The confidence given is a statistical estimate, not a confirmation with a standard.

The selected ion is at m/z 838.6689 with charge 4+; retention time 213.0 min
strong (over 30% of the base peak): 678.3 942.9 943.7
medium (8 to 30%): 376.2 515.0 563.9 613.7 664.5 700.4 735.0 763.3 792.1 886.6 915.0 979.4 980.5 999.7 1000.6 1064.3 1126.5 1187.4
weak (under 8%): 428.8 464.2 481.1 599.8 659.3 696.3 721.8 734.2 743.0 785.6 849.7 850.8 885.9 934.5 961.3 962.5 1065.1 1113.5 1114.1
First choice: [TMT6plex]-TS[Phospho]PTPSVFVELGEEELEAVTARPEAVER (80%); else [TMT6plex]-T[Phospho]SPTPSVFVELGEEELEAVTARPEAVER (10%)
From protein: Bcl-2-like protein 13 (Bcl2l13, P59017) | Species: Mus musculus
Peak annotations, assuming the first:
* 700.4 = y6
* 428.8 = y7^2+ +R
* 464.2 = y8^2+ +A
* 599.8 = y11^2+ +AVT
* 664.5 = y12^2+ +E
* 785.6 = y14^2+ +EL
* 942.9 = y17^2+ +GEE
* 999.7 = y18^2+ +L
* 1187.4 = y21^2+ +FVE
* 792.1 = y21^3+
* 696.3 = b4
* 979.4 = b7 +PSV
* 1126.5 = b8 +F
* 515.0 = y9^2+ or b8-98^2+
* 1064.3 = y19^2+ or b18-98^2+
* 980.5 = b7 iso1

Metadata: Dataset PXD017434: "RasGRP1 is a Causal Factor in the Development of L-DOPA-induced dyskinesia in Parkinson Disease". The sample under study is from Mus musculus. The study asks how striatal RasGRP1 contributes to L-DOPA-induced dyskinesia in a 6-hydroxydopamine lesioned mouse model of Parkinson disease. Striatum from wild type and RasGRP1 knockout mice treated with L-DOPA was analysed by TMT-labelled phosphoproteomics, with both genotypes multiplexed in each plex. The peptides result from digestion with trypsin. Spectra were acquired by CID fragmentation; the instrument was Orbitrap Fusion. Fragments were measured at unit resolution, so match them within 0.5 m/z.